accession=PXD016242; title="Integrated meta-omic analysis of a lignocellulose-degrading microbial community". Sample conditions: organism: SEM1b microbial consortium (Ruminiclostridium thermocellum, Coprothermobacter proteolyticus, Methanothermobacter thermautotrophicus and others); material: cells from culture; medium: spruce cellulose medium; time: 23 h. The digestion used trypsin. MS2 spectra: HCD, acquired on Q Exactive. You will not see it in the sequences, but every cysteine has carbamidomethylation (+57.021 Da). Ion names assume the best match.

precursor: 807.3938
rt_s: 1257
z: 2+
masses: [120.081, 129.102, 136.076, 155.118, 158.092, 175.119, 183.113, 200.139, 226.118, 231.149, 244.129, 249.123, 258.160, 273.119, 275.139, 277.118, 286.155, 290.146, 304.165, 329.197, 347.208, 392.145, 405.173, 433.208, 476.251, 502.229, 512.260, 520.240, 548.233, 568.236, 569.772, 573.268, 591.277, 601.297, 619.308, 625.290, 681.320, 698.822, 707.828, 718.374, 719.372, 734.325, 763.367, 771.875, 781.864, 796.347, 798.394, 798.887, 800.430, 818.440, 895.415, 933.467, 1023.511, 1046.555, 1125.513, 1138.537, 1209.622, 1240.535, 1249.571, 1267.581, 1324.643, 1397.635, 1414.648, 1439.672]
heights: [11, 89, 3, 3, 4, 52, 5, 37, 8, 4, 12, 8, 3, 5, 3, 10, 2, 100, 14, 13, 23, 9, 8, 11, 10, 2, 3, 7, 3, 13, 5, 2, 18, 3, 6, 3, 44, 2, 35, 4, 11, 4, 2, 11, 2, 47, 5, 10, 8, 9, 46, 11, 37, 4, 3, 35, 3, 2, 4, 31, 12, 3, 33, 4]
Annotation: y2 at 290.146 | y1 at 175.119 | y6 at 796.347 | y7 at 895.415 | y5 at 681.320 | b2 at 200.139 | y8 at 1023.511 | y9 at 1138.537 | y11++ at 707.828 | y11 at 1414.648 | y10 at 1267.581 | b3 at 347.208 | b5 at 591.277 | b3-H2O at 329.197 | y4 at 568.236 | b11 at 1324.643 | DK internal at 244.129 | y12++ at 771.875 | F immonium at 120.081 | b8 at 933.467 | b6 at 719.372 | precursor-NH3++ at 798.887 | b4 at 476.251 | FE internal at 277.118 | b7 at 818.440 | FED internal at 392.145 | y3 at 405.173 | b7-H2O at 800.430 | FE-CO internal at 249.123 | KFED internal at 520.240 | precursor-H2O++ at 798.394 | y9++ at 569.772 | b2-NH3 at 183.113 | y2-NH3 at 273.119 | y10-H2O at 1249.571 | y1-NH3 at 158.092 | b12 at 1439.672 | b9 at 1046.555 | y8++ at 512.260 | b10 at 1209.622 | Y immonium at 136.076 | y10-H2O++ at 625.290 | y11-H2O++ at 698.822 | y12-NH3++ at 763.367 | b5-H2O at 573.268
Matches:
1. AKFEDKVDLYDDR: 99%
Modifications: none
Formula: C71H108N18O25
Monoisotopic mass: 1612.7733 Da
Precursor mass error: -0.2 ppm
Share of listed intensity explained: 82%
Backbone bonds with an ion: 12 of 12
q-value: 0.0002
Organism: Methanothermobacter thermautotrophicus
Precursor neutral mass: 1612.773 Da
Residues whose order the peaks leave open: none